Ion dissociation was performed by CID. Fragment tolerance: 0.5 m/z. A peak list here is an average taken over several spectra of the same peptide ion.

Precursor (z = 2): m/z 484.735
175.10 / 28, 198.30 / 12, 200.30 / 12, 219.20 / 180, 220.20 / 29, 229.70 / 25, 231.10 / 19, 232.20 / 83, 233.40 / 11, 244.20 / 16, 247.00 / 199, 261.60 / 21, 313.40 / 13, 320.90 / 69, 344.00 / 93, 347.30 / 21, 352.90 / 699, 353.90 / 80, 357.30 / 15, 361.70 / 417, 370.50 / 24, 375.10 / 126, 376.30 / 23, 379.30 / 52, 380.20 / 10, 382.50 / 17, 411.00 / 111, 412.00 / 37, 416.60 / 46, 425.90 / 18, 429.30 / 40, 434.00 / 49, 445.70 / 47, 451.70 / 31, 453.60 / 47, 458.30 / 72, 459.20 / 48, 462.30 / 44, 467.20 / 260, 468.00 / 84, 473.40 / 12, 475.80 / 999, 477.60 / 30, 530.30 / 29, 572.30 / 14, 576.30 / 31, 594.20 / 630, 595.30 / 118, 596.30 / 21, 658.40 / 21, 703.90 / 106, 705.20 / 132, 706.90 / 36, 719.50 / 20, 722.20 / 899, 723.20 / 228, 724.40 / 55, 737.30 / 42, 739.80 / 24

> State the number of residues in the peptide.
The peptide is 8 residues long.

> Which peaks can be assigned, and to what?
175.10 (y1); 232.20 (y2); 594.20 (y5); 722.20 (y6); 361.70 (y6++); 411.00 (y7++); 247.00 (b2); 375.10 (b3); 737.30 (b6); 576.30 (y5-H2O); 705.20 (y6-NH3); 219.20 (a2); 475.80 (precursor-H2O++); 376.30 (b3 13C); 595.30 (y5 13C); 723.20 (y6 13C)

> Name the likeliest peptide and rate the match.
FVQTNM(ox)GR
Match confidence: near certain, 99%
Alternatives: none

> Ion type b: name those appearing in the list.
b2, b3 and b6.

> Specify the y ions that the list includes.
y1, y2, y5, y6 and y7.

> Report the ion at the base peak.
The ion precursor-H2O++ gives the peak at m/z 475.80; it corresponds to the whole peptide after loss of water.